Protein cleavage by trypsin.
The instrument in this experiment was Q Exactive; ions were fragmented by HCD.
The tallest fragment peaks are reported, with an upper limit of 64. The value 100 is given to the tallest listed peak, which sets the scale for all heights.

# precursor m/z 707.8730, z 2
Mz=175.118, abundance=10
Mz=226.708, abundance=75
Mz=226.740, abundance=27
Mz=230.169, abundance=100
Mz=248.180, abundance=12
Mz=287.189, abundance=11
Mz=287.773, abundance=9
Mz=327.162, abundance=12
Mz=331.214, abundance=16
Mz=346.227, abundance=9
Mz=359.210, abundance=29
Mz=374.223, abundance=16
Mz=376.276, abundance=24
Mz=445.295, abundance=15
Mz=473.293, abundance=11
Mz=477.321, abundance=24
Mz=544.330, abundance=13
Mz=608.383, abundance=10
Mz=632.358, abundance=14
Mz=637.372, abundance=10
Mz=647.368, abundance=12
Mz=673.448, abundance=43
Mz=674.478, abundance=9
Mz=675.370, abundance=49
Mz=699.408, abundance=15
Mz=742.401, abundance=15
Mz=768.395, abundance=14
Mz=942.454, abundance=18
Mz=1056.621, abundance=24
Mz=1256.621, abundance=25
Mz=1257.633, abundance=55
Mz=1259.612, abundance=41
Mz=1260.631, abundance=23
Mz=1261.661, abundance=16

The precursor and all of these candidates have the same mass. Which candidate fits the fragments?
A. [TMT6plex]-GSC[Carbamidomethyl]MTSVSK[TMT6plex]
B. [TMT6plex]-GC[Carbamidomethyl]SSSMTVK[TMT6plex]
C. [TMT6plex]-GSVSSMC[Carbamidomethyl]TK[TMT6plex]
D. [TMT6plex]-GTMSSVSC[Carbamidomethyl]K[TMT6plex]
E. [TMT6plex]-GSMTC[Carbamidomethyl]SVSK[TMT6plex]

C. b and y ions matched in the spectrum: 3 for A, 2 for B, 9 for C, 2 for D and 3 for E.

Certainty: 0.99
Peak annotations:
intact tag 230.17
y1 376.28
y2 477.32
y6 942.45
b2 374.22
a3 445.30
y4 768.40
b5 647.37
b1 287.19
b3 473.29
y3 637.37
a2 346.23